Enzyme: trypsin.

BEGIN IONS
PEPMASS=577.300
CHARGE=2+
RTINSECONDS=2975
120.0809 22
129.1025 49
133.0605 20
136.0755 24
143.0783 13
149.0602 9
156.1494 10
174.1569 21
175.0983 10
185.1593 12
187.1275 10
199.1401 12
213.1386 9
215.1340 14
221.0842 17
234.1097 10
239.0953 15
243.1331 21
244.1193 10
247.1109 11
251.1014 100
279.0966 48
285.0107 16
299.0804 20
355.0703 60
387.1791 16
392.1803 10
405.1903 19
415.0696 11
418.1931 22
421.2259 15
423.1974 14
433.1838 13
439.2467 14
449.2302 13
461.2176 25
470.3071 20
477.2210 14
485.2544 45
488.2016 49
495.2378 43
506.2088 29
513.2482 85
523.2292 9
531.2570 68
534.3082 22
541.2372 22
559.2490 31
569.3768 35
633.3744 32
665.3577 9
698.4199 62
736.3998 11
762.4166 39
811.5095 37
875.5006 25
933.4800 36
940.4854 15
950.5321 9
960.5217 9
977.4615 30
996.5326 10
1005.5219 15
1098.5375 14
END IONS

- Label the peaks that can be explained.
  a2 (251.1014), y6-CH4SO (698.4199), b2 (279.0966), y6 (762.4166), y5-CH4SO (569.3768), y5 (633.3744), y7 (875.5006), Imm-Y (136.0755), y4 (534.3082), y4-CH4SO (470.3071), y3 (421.2259), b3 (392.1803)

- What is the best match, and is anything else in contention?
  DYLEVLVM[+15.9949]R, 99%

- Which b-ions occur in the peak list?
  b2 and b3.

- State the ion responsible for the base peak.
  m/z: 251.1014 | Ion: a2 | Description: the first 2 residues (DY), charge 1+, minus CO

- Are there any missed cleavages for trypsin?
  No.